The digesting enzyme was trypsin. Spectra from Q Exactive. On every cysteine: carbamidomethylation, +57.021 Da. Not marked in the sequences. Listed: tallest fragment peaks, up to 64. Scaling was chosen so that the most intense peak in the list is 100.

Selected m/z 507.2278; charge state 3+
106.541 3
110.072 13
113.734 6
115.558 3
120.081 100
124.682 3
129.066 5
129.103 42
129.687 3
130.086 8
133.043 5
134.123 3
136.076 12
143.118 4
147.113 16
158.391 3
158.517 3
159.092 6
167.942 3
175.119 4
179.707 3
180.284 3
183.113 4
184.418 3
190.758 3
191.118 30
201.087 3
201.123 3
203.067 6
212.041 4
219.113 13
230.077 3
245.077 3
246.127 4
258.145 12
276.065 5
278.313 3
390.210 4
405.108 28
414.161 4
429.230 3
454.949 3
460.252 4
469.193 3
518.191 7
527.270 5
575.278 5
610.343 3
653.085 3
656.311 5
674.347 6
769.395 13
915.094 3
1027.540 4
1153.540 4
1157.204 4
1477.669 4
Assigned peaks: {"147.113": "y(1)", "460.252": "y(4)", "575.278": "y(5)", "674.347": "y(6)", "276.065": "b(2)", "405.108": "b(3)", "518.191": "b(4)", "129.103": "y(1)-H2O", "130.086": "y(1)-NH3", "258.145": "y(2)-NH3", "133.043": "a(1)"}
Assignment: CDELQAEVDNAQK
Probability: 0.99
Other candidates: nothing close
Theoretical neutral mass: 1518.6620 Da; Precursor mass error: -0.3 ppm; Bonds covered: 7 of 12; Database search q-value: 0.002; Measured neutral mass: 1518.662 Da; Residues whose order the peaks leave open: C1-D2, Q5-E7, N10-Q12